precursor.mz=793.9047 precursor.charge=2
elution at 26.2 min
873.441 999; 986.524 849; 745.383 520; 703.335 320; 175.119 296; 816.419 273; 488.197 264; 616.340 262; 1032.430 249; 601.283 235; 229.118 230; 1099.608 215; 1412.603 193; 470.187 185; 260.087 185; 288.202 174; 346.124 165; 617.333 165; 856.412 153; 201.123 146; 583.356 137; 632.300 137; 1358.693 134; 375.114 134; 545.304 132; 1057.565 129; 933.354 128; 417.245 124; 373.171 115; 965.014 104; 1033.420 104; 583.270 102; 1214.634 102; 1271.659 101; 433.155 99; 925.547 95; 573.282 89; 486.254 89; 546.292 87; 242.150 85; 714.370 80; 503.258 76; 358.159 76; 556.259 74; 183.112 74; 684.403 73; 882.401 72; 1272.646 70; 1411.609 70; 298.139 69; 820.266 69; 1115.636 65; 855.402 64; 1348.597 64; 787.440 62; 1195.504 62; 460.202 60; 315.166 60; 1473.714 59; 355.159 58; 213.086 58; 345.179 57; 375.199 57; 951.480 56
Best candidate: LDSGDLLQQ(+0.98)AQEIR [fairly high] / LDSGDLLQQAQ(+0.98)EIR [very low]
Positional isomers that this scan does not fully resolve.
Monoisotopic mass: 1585.7948 Da | Error: +0.1 ppm | Explained intensity: 62% | Bonds covered: 13 of 13 | Organism: Homo sapiens | Neutral mass: 1585.795 Da | Order not shown by the fragments: none
Fragment ions (top candidate): y1 (175.119) | a2 (201.123) | b2 (229.118) | internal-LQ (242.150) | internal-DSG (260.087) | y2 (288.202) | b3-H2O (298.139) | a4 (345.179) | b4-H2O (355.159) | b4 (373.171) | internal-DSGD (375.114) | y3 (417.245) | a5 (460.202) | b5-H2O (470.187) | b5 (488.197) | y4 (545.304) | b6-H2O (583.270) | b6 (601.283) | y5 (616.340) | b7 (714.370) | y6 (745.383) | y7-NH3 (856.412) | y7 (873.441) | y8 (986.524) | y9 (1099.608) | y10 (1214.634) | y11 (1271.659) | y12 (1358.693) | y13 (1473.714)

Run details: Sample source (organism): Homo sapiens. Recorded for this sample: run type: fraction series; strain: Jurkat; material: cell lysate; extract: ubiquitinated peptides (COFRADIC enrichment); method: Q Exactive. Digestion enzyme: trypsin. Precursors were fragmented using HCD.